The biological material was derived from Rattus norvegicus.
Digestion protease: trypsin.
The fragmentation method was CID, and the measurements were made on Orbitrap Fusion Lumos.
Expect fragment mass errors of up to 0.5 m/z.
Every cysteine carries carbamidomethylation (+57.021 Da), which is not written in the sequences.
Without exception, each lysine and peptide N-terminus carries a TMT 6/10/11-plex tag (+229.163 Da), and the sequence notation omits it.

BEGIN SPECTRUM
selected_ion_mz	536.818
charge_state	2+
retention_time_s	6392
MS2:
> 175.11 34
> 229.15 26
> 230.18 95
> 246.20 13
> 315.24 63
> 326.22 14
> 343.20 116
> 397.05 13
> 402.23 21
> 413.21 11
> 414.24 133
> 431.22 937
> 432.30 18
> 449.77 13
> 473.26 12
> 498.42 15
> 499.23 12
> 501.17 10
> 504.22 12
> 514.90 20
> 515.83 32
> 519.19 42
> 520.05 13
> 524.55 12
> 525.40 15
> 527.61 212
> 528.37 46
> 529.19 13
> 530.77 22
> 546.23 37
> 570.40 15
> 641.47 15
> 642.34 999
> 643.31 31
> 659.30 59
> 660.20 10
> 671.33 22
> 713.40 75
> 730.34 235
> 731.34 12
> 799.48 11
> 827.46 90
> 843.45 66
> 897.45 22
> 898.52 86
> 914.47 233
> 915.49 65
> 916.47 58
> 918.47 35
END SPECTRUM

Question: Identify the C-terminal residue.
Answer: The residue is arginine (R).

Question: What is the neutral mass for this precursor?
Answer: (m/z − 1.00728) × 2 = 1071.621 Da.

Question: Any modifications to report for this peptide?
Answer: Modifications to report: none.

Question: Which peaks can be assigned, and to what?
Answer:
- y1+, 175.11
- y4+, 431.22
- y5+, 546.23
- y6+, 659.30
- y7+, 730.34
- b1+, 343.20
- b2+, 414.24
- b4+, 642.34
- b5+, 713.40
- b6+, 827.46
- b7+, 898.52
- y2-NH3+, 229.15
- a1+, 315.24
- parent-H2O++, 527.61
- y4+ isotope, 432.30
- b4+ isotope, 643.31
- y6+ isotope, 660.20
- y7+ isotope, 731.34

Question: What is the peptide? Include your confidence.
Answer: LAIDANAR [99%]

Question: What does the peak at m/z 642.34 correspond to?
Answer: Ion: b4+. m/z: 642.34. Corresponds to the first 4 residues (LAID), charge 1+.

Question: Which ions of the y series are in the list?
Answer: y1, y4, y5, y6 and y7.